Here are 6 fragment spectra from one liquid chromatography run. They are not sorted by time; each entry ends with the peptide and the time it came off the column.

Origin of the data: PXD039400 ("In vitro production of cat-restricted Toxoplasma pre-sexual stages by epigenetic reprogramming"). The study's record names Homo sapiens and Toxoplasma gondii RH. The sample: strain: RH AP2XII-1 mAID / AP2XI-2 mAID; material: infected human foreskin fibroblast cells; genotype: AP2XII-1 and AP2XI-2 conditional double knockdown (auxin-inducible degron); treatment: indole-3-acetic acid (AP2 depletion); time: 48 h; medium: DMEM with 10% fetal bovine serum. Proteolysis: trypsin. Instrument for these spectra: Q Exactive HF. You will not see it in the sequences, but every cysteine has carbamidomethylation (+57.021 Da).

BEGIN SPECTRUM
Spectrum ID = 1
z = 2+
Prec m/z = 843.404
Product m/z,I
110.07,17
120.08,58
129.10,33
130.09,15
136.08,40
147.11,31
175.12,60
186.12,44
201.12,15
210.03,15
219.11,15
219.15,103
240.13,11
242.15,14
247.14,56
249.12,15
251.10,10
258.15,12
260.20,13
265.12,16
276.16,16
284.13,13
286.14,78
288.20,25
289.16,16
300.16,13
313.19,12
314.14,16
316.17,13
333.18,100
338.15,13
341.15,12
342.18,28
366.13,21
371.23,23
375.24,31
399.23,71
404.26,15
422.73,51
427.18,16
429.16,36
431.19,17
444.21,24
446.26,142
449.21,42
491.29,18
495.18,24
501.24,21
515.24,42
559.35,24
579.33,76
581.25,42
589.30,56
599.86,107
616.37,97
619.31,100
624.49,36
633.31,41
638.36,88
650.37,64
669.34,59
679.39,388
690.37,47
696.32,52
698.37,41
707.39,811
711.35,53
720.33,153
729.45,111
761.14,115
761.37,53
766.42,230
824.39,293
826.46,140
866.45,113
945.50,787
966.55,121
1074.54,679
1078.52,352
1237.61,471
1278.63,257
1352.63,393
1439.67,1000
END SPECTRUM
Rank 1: FVSDYETHGAGFSIR
ID confidence: secure
Next best: -
Peak identities: 1439.67 y13, 707.39 y7, 945.50 y9, 1074.54 y10, 1237.61 y11, 1352.63 y12, 720.33 y13++, 219.15 a2, 619.31 y11++, 579.33 y5, 650.37 y6, 175.12 y1, 120.08 Imm-F, 247.14 b2, 761.37 y14-NH3++, 422.73 y8++, 690.37 y7-NH3, 449.21 b4, 136.08 Imm-Y, 375.24 y3, 288.20 y2, 366.13 int SDY, 110.07 Imm-H, 431.19 b4-H2O, 201.12 int SI, 316.17 b3-H2O
Elution time: 82.1 minutes

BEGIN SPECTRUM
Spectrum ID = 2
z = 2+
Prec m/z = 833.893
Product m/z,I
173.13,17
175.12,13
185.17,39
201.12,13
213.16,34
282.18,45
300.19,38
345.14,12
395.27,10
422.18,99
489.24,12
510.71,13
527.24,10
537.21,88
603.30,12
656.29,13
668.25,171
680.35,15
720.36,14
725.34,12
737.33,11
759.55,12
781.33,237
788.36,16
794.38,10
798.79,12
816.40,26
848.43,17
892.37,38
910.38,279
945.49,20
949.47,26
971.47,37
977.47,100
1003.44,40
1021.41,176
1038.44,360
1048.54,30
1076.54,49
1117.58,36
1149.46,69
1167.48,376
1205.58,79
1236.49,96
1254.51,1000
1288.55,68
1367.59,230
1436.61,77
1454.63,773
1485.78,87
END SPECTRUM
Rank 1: LVSLSEQELMDCSR
ID confidence: secure
Next best: -
Peak identities: 1254.51 y10, 1454.63 y12, 1167.48 y9, 1038.44 y8, 910.38 y7, 781.33 y6, 1367.59 y11, 1021.41 y8-NH3, 668.25 y5, 422.18 y3, 1236.49 y10-H2O, 537.21 y4, 1436.61 y12-H2O, 1149.46 y9-H2O, 282.18 b3-H2O, 185.17 a2, 300.19 b3, 892.37 y7-H2O, 213.16 b2, 173.13 int SL-CO, 201.12 int SL, 510.71 y8-H2O++, 175.12 y1, 345.14 int SEQ, 395.27 b4-H2O
Elution time: 106.7 minutes

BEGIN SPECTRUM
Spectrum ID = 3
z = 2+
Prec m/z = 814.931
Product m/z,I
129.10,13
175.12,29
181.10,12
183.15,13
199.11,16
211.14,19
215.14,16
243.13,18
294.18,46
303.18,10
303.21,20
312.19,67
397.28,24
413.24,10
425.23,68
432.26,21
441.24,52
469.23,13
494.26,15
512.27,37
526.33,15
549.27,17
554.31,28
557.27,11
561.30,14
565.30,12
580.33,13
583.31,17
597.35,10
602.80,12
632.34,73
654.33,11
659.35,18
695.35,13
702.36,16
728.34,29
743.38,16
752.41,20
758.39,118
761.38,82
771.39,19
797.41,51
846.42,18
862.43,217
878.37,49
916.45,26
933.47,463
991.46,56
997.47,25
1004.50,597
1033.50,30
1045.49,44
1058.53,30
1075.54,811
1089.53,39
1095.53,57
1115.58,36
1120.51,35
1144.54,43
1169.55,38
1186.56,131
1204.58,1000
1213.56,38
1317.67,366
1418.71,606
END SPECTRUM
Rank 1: LPTIEAAATEAEEKR
ID confidence: secure
Next best: -
Peak identities: 1204.58 y11, 1075.54 y10, 1418.71 y13, 1004.50 y9, 933.47 y8, 1317.67 y12, 862.43 y7, 1186.56 y11-H2O, 758.39 y14++, 761.38 y6, 632.34 y5, 312.19 b3, 441.24 int PTIE, 294.18 b3-H2O, 512.27 int PTIEA, 175.12 y1, 554.31 b5, 916.45 y8-NH3, 432.26 y3, 303.21 y2, 211.14 b2, 659.35 y12++, 243.13 int IE, 583.31 int PTIEAA, 199.11 int PT, 743.38 y6-H2O, 215.14 int TI, 526.33 a5, 561.30 y4, 183.15 a2, 181.10 int PT-H2O, 602.80 y11++
Elution time: 85.3 minutes

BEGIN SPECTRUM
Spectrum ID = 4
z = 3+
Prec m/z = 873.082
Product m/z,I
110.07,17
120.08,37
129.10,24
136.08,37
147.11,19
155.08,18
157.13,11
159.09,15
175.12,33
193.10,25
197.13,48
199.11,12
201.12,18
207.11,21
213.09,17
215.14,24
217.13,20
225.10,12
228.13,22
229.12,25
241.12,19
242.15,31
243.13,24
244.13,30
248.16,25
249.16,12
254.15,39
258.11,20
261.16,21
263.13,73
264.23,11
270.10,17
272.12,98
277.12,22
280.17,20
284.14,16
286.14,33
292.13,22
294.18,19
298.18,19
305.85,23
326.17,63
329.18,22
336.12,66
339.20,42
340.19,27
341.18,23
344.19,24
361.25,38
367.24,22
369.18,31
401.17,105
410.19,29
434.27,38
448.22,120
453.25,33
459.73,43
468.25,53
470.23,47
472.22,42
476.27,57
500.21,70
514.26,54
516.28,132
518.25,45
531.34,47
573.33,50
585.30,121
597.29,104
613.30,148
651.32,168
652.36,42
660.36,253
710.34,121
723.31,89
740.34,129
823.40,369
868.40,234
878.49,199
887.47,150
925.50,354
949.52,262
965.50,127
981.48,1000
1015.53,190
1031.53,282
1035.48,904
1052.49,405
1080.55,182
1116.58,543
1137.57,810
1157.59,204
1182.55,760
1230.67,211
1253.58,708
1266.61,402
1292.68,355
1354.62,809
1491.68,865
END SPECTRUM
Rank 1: DGVELPWSELHTAFPDIFDSEGR
ID confidence: secure
Next best: -
Peak identities: 1035.48 y9, 1491.68 y13, 1354.62 y12, 1182.55 y10, 1253.58 y11, 1052.49 y18++, 823.40 y7, 613.30 int PWSEL, 448.22 y4, 401.17 b4, 272.12 b3, 500.21 int PWSE, 326.17 int PDI, 514.26 b5, 518.25 y9++, 120.08 Imm-F, 175.12 y1, 286.14 int GVE, 244.13 a3, 340.19 int ELP, 110.07 Imm-H, 159.09 Imm-W
Elution time: 331.0 minutes

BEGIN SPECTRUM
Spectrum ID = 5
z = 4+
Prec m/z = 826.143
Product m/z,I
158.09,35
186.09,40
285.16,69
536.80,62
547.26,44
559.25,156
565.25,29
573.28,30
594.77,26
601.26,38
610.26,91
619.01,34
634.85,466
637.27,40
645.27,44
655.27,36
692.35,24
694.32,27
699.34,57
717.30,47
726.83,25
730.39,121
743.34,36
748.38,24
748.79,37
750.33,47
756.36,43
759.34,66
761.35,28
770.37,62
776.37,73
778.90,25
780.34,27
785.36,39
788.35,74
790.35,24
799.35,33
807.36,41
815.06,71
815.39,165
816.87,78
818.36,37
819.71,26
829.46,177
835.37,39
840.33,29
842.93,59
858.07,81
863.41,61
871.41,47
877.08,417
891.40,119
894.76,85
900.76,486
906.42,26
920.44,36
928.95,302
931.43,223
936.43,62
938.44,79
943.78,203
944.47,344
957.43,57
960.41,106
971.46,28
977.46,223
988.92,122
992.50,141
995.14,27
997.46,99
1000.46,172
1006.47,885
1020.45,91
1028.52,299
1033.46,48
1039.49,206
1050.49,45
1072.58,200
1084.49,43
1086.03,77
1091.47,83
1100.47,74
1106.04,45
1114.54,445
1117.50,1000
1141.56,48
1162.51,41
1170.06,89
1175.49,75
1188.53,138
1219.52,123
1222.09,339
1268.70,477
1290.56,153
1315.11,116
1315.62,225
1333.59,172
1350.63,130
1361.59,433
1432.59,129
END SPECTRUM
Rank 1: NAVSTEAGESQGDAKGDETADPVKDVGGRPSEK
ID confidence: secure
Next best: -
Peak identities: 1006.47 y30+++, 900.76 y27+++, 1268.70 y12, 634.85 y12++, 1114.54 y22++, 944.47 y9, 1222.09 y24++, 928.95 y18++, 1028.52 y20++, 1315.62 b27++ iso1, 977.46 y29+++, 1039.49 y31+++, 943.78 y28+++, 1072.58 y10, 829.46 y8, 815.39 y24+++ iso1, 1350.63 y27++, 730.39 y7, 1315.11 b27++, 1170.06 y23-NH3++, 858.07 b26+++, 1086.03 y21++, 815.06 y24+++, 285.16 b3, 536.80 y10++, 842.93 y16++, 1106.04 y22-NH3++, 186.09 b2, 920.44 y18-NH3++, 158.09 a2
Another precursor seems to contribute: FRDQPDTACAGAAPEDNAQMANK, 3+, precursor 826.70. Ions: 547.26 b4, 759.34 b6, 776.37 y7, 891.40 y8, 931.43 b8, 1020.45 y9, 1117.50 y10, 1188.53 y11, 1219.52 b11, 1361.59 b13
Elution time: 49.6 minutes

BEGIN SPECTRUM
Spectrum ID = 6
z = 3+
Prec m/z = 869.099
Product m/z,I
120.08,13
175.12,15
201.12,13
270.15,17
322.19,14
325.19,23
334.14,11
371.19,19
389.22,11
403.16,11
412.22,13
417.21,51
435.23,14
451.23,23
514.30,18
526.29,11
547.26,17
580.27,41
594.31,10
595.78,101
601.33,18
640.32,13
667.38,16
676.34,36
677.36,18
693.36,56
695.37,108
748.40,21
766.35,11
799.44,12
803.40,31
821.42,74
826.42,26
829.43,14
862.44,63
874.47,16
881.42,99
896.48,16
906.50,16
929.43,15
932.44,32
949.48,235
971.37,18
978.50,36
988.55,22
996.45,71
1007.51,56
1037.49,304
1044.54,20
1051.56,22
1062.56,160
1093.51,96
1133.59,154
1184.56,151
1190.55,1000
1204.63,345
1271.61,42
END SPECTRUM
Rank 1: SPVSPQVPLTVDNSFSEQLEEFR
ID confidence: secure
Next best: -
Peak identities: 1037.49 y8, 1184.56 y9, 695.37 b7, 821.42 y6, 693.36 y5, 580.27 y4, 325.19 int PQV, 451.23 y3, 988.55 b10-H2O, 371.19 b4, 677.36 b7-H2O, 667.38 a7, 175.12 y1, 322.19 y2, 412.22 int VSPQ, 120.08 Imm-F
Another precursor seems to contribute: AFDSIAALSNFSPLER, 2+, precursor 869.44. Ions: 334.14 b3, 514.30 y4, 601.33 y5, 748.40 y6, 949.48 y8, 1062.56 y9, 1133.59 y10, 1204.63 y11
Elution time: 240.5 minutes